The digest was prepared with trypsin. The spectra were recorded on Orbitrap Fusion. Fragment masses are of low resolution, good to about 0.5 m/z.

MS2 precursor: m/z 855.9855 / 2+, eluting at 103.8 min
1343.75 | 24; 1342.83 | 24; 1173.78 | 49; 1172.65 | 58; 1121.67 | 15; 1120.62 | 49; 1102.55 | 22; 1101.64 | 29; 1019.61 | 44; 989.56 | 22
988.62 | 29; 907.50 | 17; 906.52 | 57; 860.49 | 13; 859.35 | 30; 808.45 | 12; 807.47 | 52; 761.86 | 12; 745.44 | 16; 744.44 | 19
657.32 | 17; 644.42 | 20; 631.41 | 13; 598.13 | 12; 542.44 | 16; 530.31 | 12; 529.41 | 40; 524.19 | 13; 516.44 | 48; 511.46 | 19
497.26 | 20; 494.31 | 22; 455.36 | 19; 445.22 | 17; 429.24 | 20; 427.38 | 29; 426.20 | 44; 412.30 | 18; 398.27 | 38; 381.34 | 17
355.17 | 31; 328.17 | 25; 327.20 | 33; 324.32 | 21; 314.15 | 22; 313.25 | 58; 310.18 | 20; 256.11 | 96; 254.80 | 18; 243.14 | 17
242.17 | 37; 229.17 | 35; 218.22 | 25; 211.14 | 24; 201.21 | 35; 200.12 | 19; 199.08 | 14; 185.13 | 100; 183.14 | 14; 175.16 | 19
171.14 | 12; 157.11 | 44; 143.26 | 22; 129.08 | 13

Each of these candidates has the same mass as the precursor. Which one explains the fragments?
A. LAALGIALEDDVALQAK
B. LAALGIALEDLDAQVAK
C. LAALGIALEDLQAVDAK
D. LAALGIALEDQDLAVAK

Choice B, LAALGIALEDLDAQVAK. Matched ions (b and y): 12 for A, 14 for B, 12 for C and 11 for D.

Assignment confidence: firm, 99%
Peak identities:
| m/z | ion |
|---|---|
| 129.08 | y1-H2O |
| 157.11 | a2 |
| 185.13 | b2 |
| 200.12 | y2-H2O |
| 218.22 | y2 |
| 256.11 | b3 |
| 398.27 | a5 |
| 426.20 | b5 |
| 445.22 | y4 |
| 511.46 | a6 |
| 516.44 | y5 |
| 631.41 | y6 |
| 744.44 | y7 |
| 859.35 | y8 |
| 860.49 | y8 13C |
| 988.62 | y9 |
| 989.56 | y9 13C |
| 1101.64 | y10 |
| 1102.55 | y10 13C |
| 1172.65 | y11 |
| 1173.78 | y11 13C |
| 1342.83 | y13 |
| 1343.75 | y13 13C |